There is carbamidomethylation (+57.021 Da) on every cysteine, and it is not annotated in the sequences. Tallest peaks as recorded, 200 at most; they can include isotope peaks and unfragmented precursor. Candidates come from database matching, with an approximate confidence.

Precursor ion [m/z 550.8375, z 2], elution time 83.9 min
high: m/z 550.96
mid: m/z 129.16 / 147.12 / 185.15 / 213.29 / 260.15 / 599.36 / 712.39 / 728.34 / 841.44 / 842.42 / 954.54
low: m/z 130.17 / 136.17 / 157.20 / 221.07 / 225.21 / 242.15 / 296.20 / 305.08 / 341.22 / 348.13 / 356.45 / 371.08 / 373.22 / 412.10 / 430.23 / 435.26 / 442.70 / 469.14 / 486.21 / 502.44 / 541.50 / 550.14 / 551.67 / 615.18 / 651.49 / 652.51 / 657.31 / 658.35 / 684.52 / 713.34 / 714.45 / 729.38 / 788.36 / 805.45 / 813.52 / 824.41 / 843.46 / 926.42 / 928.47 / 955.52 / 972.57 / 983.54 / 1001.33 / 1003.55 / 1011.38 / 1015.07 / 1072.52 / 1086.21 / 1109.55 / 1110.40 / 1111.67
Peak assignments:
b7	841.44
y2	260.15
y1	147.12
b7 iso1	842.42
b8	954.54
b6	728.34
b8 iso1	955.52
b6 iso1	729.38
y2-H2O	242.15
b5	615.18
y7	843.46
b7-NH3	824.41
b4	486.21
b4-NH3	469.14
Suggested sequence: RTDIELLLK
ID confidence: high
Alternatives: RTDILELLK [very low]
The order of two neighbouring residues is in doubt.
Chemical formula: C49H89N13O15 | Intensity explained: 28% | Taxon: Danio rerio | Observed mass: 1099.660 Da | Termini: one end was not made by the enzyme | Order taken from the database: R1-T2, D3-I4

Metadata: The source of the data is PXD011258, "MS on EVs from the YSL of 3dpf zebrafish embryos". This sample is of Danio rerio origin. Recorded for this sample: material: extracellular vesicles. For digestion, trypsin was used. Spectra were recorded on LTQ Orbitrap using HCD fragmentation. The fragment scans are low resolution (about ±0.5 m/z).